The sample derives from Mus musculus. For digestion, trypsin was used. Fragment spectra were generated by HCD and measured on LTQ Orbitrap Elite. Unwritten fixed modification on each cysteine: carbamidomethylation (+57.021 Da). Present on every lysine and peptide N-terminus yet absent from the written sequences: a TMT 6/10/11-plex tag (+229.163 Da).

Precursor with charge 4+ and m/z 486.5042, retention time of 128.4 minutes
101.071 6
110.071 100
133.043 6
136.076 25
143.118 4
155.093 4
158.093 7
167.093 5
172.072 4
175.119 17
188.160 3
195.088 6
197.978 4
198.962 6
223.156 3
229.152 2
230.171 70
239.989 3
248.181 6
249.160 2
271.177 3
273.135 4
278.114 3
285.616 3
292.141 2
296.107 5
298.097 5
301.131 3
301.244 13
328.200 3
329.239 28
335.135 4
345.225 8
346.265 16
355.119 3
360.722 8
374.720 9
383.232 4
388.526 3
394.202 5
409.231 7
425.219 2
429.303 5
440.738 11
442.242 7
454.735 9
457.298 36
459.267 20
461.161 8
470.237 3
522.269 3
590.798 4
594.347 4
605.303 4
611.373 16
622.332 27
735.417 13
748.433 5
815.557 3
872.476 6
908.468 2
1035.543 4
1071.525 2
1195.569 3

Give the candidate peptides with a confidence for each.
VQPGHCYHLYNGLR, 99%

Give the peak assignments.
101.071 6 imm(Q)
110.071 100 imm(H)
133.043 6 imm(C(cam))
136.076 25 imm(Y)
143.118 4 unknown
155.093 4 unknown
158.093 7 y1-17
167.093 5 int GH-28
172.072 4 int NG
175.119 17 y1
188.160 3 unknown
195.088 6 int GH
197.978 4 unknown
198.962 6 unknown
223.156 3 unknown
229.152 2 unknown
230.171 70 intact tag
239.989 3 unknown
248.181 6 unknown
249.160 2 unknown
271.177 3 y2-17
273.135 4 int YH-28
278.114 3 int YN
285.616 3 unknown
292.141 2 int PGH
296.107 5 unknown
298.097 5 int HC
301.131 3 int YH
301.244 13 a1
328.200 3 y3-17
329.239 28 b1
335.135 4 int YNG
345.225 8 y3
346.265 16 unknown
355.119 3 int GHC
360.722 8 unknown
374.720 9 b5^2+
383.232 4 unknown
388.526 3 unknown
394.202 5 unknown
409.231 7 unknown
425.219 2 unknown
429.303 5 a2
440.738 11 unknown
442.242 7 y4-17
454.735 9 b6^2+
457.298 36 b2
459.267 20 y4
461.161 8 int HCY
470.237 3 unknown
522.269 3 unknown
590.798 4 unknown
594.347 4 b4-17
605.303 4 y5-17
611.373 16 b4
622.332 27 y5
735.417 13 y6
748.433 5 b5
815.557 3 unknown
872.476 6 y7
908.468 2 b6
1035.543 4 y8
1071.525 2 b7
1195.569 3 y9

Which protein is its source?
ATP-dependent DNA/RNA helicase DHX36 (Dhx36, Q8VHK9), residues 599 to 612.

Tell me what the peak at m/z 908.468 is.
The signal at m/z 908.468 corresponds to b6, namely the first 6 residues (VQPGHC), charge 1+.